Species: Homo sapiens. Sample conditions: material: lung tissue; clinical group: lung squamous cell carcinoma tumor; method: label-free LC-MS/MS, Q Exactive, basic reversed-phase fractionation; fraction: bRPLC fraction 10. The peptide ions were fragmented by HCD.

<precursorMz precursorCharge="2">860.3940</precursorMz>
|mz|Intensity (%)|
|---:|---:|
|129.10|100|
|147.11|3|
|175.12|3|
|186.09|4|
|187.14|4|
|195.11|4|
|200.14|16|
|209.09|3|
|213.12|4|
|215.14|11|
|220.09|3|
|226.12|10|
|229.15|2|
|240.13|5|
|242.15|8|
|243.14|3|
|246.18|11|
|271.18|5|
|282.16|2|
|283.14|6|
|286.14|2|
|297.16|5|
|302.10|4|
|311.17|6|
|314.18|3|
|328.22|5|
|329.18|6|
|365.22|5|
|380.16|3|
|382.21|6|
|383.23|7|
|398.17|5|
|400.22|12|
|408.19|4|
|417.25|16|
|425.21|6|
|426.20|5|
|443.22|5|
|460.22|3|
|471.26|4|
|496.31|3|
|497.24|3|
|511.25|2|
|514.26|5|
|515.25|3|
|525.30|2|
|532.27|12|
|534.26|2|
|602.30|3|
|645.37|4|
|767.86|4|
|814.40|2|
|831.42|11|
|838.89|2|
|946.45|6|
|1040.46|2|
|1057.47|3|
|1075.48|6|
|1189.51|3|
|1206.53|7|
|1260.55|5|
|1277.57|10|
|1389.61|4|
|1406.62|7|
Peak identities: 246.18 y2, 417.25 y4, 532.27 y5, 645.37 y6, 831.42 y8, 946.45 y9, 1075.48 y10, 1206.53 y11, 1277.57 y12, 1406.62 y13, 767.86 y14(2+), 186.09 b2, 314.18 b3, 443.22 b4, 514.26 b5, 229.15 y2-NH3, 400.22 y4-NH3, 515.25 y5-NH3, 814.40 y8-NH3, 1057.47 y10-H2O, 1189.51 y11-NH3, 1260.55 y12-NH3, 297.16 b3-NH3, 425.21 b4-H2O, 426.20 b4-NH3, 497.24 b5-NH3, 286.14 internal-IDG, 302.10 internal-EDG, 311.17 internal-AKE-H2O, 329.18 internal-AKE, 460.22 internal-KEAM
Match: [Carbamyl]-AAKEAMEDGEIDGNKV
Confidence: 99%
Other contenders: none
Modifications: carbamylation on the N-terminus
Chemical formula: C69H114N20O29S
Monoisotopic mass: 1718.7781 Da
Explained intensity: 42%
Bond coverage: 11 of 15
From protein: Nucleolin (NCL, P19338)
Protein positions: 625-640
Protein's organism: Homo sapiens
Measured neutral mass: 1718.773 Da